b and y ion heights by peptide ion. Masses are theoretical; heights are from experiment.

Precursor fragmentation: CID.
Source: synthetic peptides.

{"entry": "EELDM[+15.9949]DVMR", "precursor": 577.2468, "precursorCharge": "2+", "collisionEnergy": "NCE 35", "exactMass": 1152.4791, "peakList": [[175.119, 30, "y1"], [259.092, 11, "b2"], [306.159, 100, "y2"], [334.149, 16, "y5²⁺"], [372.177, 4, "b3"], [391.662, 13, "y6²⁺"], [405.228, 21, "y3"], [448.204, 73, "y7²⁺"], [487.203, 6, "b4"], [512.726, 21, "y8²⁺"], [520.255, 75, "y4"], [634.239, 2, "b5"], [667.290, 37, "y5"], [749.266, 3, "b6"], [782.317, 59, "y6"], [848.334, 5, "b7"], [895.401, 32, "y7"], [979.375, 17, "b8"], [1024.444, 5, "y8"]]}

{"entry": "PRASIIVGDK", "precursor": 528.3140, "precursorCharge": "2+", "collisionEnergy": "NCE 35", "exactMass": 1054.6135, "peakList": [[254.161, 14, "b2"], [262.140, 16, "y2"], [263.161, 2, "b5²⁺"], [266.160, 1, "y5²⁺"], [319.161, 68, "y3"], [322.703, 1, "y6²⁺"], [325.198, 2, "b3"], [366.219, 1, "y7²⁺"], [369.237, 5, "b7²⁺"], [397.748, 3, "b8²⁺"], [412.230, 5, "b4"], [418.230, 57, "y4"], [455.261, 9, "b9²⁺"], [479.788, 13, "y9²⁺"], [525.314, 1, "b5"], [531.314, 1, "y5"], [638.398, 96, "b6"], [644.398, 4, "y6"], [731.430, 5, "y7"], [737.467, 100, "b7"], [794.488, 39, "b8"], [802.467, 25, "y8"], [909.515, 94, "b9"], [958.568, 1, "y9"]]}

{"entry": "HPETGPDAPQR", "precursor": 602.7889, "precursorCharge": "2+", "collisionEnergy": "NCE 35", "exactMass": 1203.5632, "peakList": [[175.119, 10, "y1"], [235.119, 39, "b2"], [303.178, 11, "y2"], [310.145, 2, "b6²⁺"], [342.177, 1, "y6²⁺"], [364.162, 3, "b3"], [400.230, 10, "y3"], [403.177, 2, "b8²⁺"], [421.212, 2, "y8²⁺"], [471.267, 71, "y4"], [515.733, 8, "b10²⁺"], [522.231, 8, "b5"], [534.259, 100, "y10²⁺"], [586.294, 17, "y5"], [619.283, 4, "b6"], [683.347, 8, "y6"], [734.310, 34, "b7"], [740.369, 7, "y7"], [805.348, 2, "b8"], [841.416, 15, "y8"], [902.400, 2, "b9"], [970.459, 51, "y9"], [1030.459, 36, "b10"], [1067.512, 9, "y10"]]}

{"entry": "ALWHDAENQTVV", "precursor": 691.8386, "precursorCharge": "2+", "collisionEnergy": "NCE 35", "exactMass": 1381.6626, "peakList": [[217.155, 2, "y2"], [318.202, 1, "y3"], [347.669, 1, "b6²⁺"], [371.208, 1, "b3"], [412.190, 1, "b7²⁺"], [446.261, 1, "y4"], [469.212, 1, "b8²⁺"], [508.267, 2, "b4"], [533.241, 2, "b9²⁺"], [560.304, 9, "y5"], [583.765, 29, "b10²⁺"], [599.778, 1, "y10²⁺"], [623.294, 2, "b5"], [633.299, 100, "b11²⁺"], [656.320, 1, "y11²⁺"], [694.331, 1, "b6"], [760.384, 1, "y7"], [823.373, 6, "b7"], [875.411, 1, "y8"], [937.416, 3, "b8"], [1012.469, 1, "y9"], [1065.475, 7, "b9"], [1166.522, 8, "b10"], [1198.549, 1, "y10"], [1265.591, 1, "b11"]]}

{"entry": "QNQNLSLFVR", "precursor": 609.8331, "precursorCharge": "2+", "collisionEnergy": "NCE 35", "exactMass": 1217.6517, "peakList": [[175.119, 3, "y1"], [243.109, 5, "b2"], [274.187, 14, "y2"], [311.190, 1, "y5²⁺"], [371.167, 3, "b3"], [421.256, 47, "y3"], [485.210, 2, "b4"], [488.782, 3, "y8²⁺"], [534.340, 27, "y4"], [545.804, 2, "y9²⁺"], [598.294, 3, "b5"], [621.372, 100, "y5"], [685.326, 1, "b6"], [734.456, 17, "y6"], [798.410, 3, "b7"], [848.499, 19, "y7"], [945.479, 2, "b8"], [976.557, 14, "y8"], [1044.547, 3, "b9"], [1090.600, 1, "y9"]]}

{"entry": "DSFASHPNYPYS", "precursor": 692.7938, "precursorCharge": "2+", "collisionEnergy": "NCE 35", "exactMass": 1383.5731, "peakList": [[203.066, 3, "b2"], [269.113, 2, "y2"], [323.135, 1, "b6²⁺"], [350.135, 2, "b3"], [366.166, 34, "y3"], [421.172, 2, "b4"], [439.196, 1, "y7²⁺"], [508.204, 2, "b5"], [510.215, 3, "b9²⁺"], [518.230, 1, "y9²⁺"], [529.229, 6, "y4"], [558.741, 25, "b10²⁺"], [591.764, 7, "y10²⁺"], [635.280, 7, "y11²⁺"], [640.273, 100, "b11²⁺"], [643.272, 1, "y5"], [645.263, 7, "b6"], [740.325, 6, "y6"], [742.315, 1, "b7"], [856.358, 7, "b8"], [877.384, 3, "y7"], [964.416, 7, "y8"], [1019.422, 80, "b9"], [1035.453, 8, "y9"], [1116.474, 1, "b10"], [1182.521, 10, "y10"], [1269.553, 1, "y11"], [1279.538, 1, "b11"]]}

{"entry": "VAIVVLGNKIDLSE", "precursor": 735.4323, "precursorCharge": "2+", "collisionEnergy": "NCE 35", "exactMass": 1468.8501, "peakList": [[235.092, 27, "y2"], [284.197, 6, "b3"], [348.177, 6, "y3"], [383.265, 16, "b4"], [409.716, 1, "y7²⁺"], [438.227, 1, "y8²⁺"], [447.792, 1, "b9²⁺"], [463.203, 13, "y4"], [482.334, 26, "b5"], [494.769, 1, "y9²⁺"], [504.334, 2, "b10²⁺"], [544.303, 1, "y10²⁺"], [561.848, 25, "b11²⁺"], [576.288, 9, "y5"], [593.838, 1, "y11²⁺"], [595.418, 50, "b6"], [618.390, 25, "b12²⁺"], [650.380, 3, "y12²⁺"], [652.439, 24, "b7"], [661.906, 76, "b13²⁺"], [704.383, 5, "y6"], [766.482, 4, "b8"], [818.425, 18, "y7"], [875.447, 73, "y8"], [894.577, 15, "b9"], [988.531, 26, "y9"], [1007.661, 51, "b10"], [1087.599, 13, "y10"], [1122.688, 44, "b11"], [1186.668, 5, "y11"], [1235.772, 100, "b12"], [1299.752, 1, "y12"], [1322.804, 5, "b13"], [1370.789, 1, "y13"]]}

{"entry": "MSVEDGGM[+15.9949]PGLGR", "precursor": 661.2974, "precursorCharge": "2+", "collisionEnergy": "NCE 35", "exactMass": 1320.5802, "peakList": [[219.080, 1, "b2"], [232.140, 10, "y2"], [318.148, 2, "b3"], [323.671, 1, "y6²⁺"], [345.224, 2, "y3"], [352.181, 1, "y7²⁺"], [402.246, 1, "y4"], [438.206, 1, "y9²⁺"], [447.191, 8, "b4"], [499.299, 100, "y5"], [502.727, 3, "y10²⁺"], [552.261, 19, "y11²⁺"], [562.218, 11, "b5"], [595.777, 5, "y12²⁺"], [619.239, 2, "b6"], [646.334, 7, "y6"], [676.261, 3, "b7"], [703.356, 9, "y7"], [760.377, 26, "y8"], [823.296, 37, "b8"], [875.404, 32, "y9"], [920.349, 1, "b9"], [977.370, 1, "b10"], [1004.447, 22, "y10"], [1090.454, 14, "b11"], [1103.515, 5, "y11"], [1147.476, 3, "b12"], [1190.547, 2, "y12"]]}

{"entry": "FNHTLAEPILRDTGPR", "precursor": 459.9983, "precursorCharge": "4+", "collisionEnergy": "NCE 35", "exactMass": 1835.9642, "peakList": [[165.100, 1, "y3²⁺"], [175.119, 2, "y1"], [200.092, 2, "b3²⁺"], [234.461, 1, "y6³⁺"], [250.616, 1, "b4²⁺"], [262.119, 1, "b2"], [272.156, 1, "y7³⁺"], [272.172, 1, "y2"], [273.138, 1, "y5²⁺"], [307.158, 2, "b5²⁺"], [329.193, 9, "y3"], [342.201, 85, "y9³⁺"], [342.677, 85, "b6²⁺"], [351.188, 3, "y6²⁺"], [385.216, 6, "y10³⁺"], [399.178, 4, "b3"], [407.198, 34, "b7²⁺"], [407.730, 34, "y7²⁺"], [408.895, 5, "y11³⁺"], [430.241, 4, "y4"], [431.575, 5, "b11³⁺"], [455.725, 1, "b8²⁺"], [464.272, 1, "y8²⁺"], [469.917, 1, "b12³⁺"], [480.272, 2, "y13³⁺"], [500.225, 2, "b4"], [503.600, 3, "b13³⁺"], [512.799, 100, "y9²⁺"], [522.607, 1, "b14³⁺"], [525.958, 4, "y14³⁺"], [545.268, 3, "y5"], [563.973, 5, "y15³⁺"], [568.809, 13, "b10²⁺"], [577.320, 10, "y10²⁺"], [612.838, 19, "y11²⁺"], [613.309, 19, "b5"], [669.380, 1, "y12²⁺"], [684.346, 6, "b6"], [701.369, 1, "y6"], [704.373, 1, "b12²⁺"], [719.904, 1, "y13²⁺"], [783.407, 1, "b14²⁺"], [788.434, 1, "y14²⁺"], [813.389, 12, "b7"], [814.453, 5, "y7"], [927.537, 1, "y8"]]}

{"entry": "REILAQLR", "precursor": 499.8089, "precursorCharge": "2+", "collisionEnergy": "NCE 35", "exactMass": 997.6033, "peakList": [[175.119, 57, "y1"], [244.153, 2, "y4²⁺"], [256.663, 1, "b4²⁺"], [286.151, 14, "b2"], [288.203, 5, "y2"], [292.182, 6, "b5²⁺"], [300.695, 2, "y5²⁺"], [356.211, 3, "b6²⁺"], [357.237, 1, "y6²⁺"], [399.235, 19, "b3"], [412.753, 4, "b7²⁺"], [416.262, 7, "y3"], [421.758, 1, "y7²⁺"], [487.299, 21, "y4"], [512.319, 36, "b4"], [583.356, 37, "b5"], [600.383, 33, "y5"], [711.415, 100, "b6"], [713.467, 65, "y6"], [824.499, 98, "b7"], [842.509, 80, "y7"]]}

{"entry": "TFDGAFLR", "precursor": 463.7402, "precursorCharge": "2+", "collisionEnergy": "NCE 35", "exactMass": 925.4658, "peakList": [[175.119, 2, "y1"], [249.123, 32, "b2"], [288.203, 2, "y2"], [364.150, 9, "b3"], [413.216, 2, "y7²⁺"], [421.172, 1, "b4"], [435.271, 10, "y3"], [492.209, 3, "b5"], [506.309, 3, "y4"], [563.330, 12, "y5"], [639.277, 1, "b6"], [678.357, 100, "y6"], [752.361, 2, "b7"], [825.425, 1, "y7"]]}

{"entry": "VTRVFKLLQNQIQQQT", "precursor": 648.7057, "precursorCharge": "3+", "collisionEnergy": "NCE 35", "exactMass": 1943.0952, "peakList": [[201.123, 1, "b2"], [248.124, 5, "y2"], [302.184, 1, "b5²⁺"], [357.224, 3, "b3"], [366.232, 1, "b6²⁺"], [376.183, 7, "y3"], [422.774, 1, "b7²⁺"], [456.293, 2, "b4"], [479.316, 6, "b8²⁺"], [504.241, 7, "y4"], [543.345, 7, "b9²⁺"], [600.367, 10, "b10²⁺"], [617.325, 5, "y5"], [664.396, 11, "b11²⁺"], [671.378, 2, "y11²⁺"], [720.938, 53, "b12²⁺"], [731.456, 2, "b6"], [745.384, 1, "y6"], [784.967, 100, "b13²⁺"], [794.446, 1, "y13²⁺"], [844.540, 2, "b7"], [848.996, 79, "b14²⁺"], [859.427, 3, "y7"], [872.497, 1, "y14²⁺"], [913.026, 35, "b15²⁺"], [957.624, 1, "b8"], [987.485, 1, "y8"], [1085.683, 1, "b9"], [1100.569, 1, "y9"], [1199.726, 1, "b10"], [1213.654, 1, "y10"], [1327.784, 1, "b11"], [1341.749, 1, "y11"], [1440.869, 1, "b12"], [1696.986, 1, "b14"]]}

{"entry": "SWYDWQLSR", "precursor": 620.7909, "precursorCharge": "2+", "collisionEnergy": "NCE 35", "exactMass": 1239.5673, "peakList": [[175.119, 1, "y1"], [252.150, 1, "y4²⁺"], [262.151, 12, "y2"], [274.119, 42, "b2"], [345.190, 1, "y5²⁺"], [375.235, 13, "y3"], [402.704, 1, "y6²⁺"], [437.182, 8, "b3"], [484.235, 5, "y7²⁺"], [503.294, 14, "y4"], [552.209, 8, "b4"], [577.275, 4, "y8²⁺"], [689.373, 15, "y5"], [738.288, 7, "b5"], [804.400, 30, "y6"], [866.347, 7, "b6"], [967.463, 100, "y7"], [979.431, 11, "b7"], [1066.463, 5, "b8"]]}